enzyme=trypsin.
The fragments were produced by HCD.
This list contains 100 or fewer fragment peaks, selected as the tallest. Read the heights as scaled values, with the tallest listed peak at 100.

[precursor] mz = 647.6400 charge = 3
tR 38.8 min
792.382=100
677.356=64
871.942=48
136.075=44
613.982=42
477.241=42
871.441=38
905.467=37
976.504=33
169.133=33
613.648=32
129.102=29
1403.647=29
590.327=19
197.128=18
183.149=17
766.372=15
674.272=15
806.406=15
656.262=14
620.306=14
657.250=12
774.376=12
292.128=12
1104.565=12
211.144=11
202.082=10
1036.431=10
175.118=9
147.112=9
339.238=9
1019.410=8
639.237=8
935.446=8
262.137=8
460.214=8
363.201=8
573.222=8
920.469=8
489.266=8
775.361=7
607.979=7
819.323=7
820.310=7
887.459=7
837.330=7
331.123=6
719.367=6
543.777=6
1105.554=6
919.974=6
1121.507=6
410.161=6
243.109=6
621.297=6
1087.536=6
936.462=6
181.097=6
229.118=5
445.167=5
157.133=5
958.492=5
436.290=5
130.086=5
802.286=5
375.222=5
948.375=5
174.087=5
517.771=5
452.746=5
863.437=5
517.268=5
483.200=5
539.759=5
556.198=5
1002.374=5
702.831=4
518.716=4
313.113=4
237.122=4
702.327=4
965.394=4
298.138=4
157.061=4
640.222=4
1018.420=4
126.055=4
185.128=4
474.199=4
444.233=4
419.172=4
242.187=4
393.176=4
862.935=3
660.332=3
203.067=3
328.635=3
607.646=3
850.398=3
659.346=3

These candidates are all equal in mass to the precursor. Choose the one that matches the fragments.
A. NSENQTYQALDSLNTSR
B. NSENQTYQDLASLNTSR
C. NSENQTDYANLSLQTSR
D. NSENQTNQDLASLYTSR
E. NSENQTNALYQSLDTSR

A, which is NSENQTYQALDSLNTSR. Matches (b and y ions) = 17 for A, 14 for B, 7 for C, 7 for D and 8 for E.

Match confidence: 90%
Labelled peaks:
immonium Y: 136.075
int(AL-CO): 157.133
a2: 174.087
y1: 175.118
int(AL): 185.128
b2: 202.082
int(DS): 203.067
int(LD): 229.118
int(NQ): 243.109
int(YQ): 292.128
b3-H2O: 313.113
b3: 331.123
y3: 363.201
int(QTY): 393.176
y8-H2O++: 444.233
b4: 445.167
y4-NH3: 460.214
y4: 477.241
y10-H2O++: 543.777
b5-NH3: 556.198
b5: 573.222
y5: 590.327
b6-H2O: 656.262
b6-NH3: 657.250
y6-H2O: 659.346
y6-NH3: 660.332
b6: 674.272
y6: 677.356
y7-H2O: 774.376
y7-NH3: 775.361
y7: 792.382
b7-H2O: 819.323
b7-NH3: 820.310
b7: 837.330
y8-H2O: 887.459
y8: 905.467
b8-NH3: 948.375
y9-H2O: 958.492
b8: 965.394
y9: 976.504
b9-H2O: 1018.420
b9-NH3: 1019.410
b9: 1036.431
y10-NH3: 1087.536
y10: 1104.565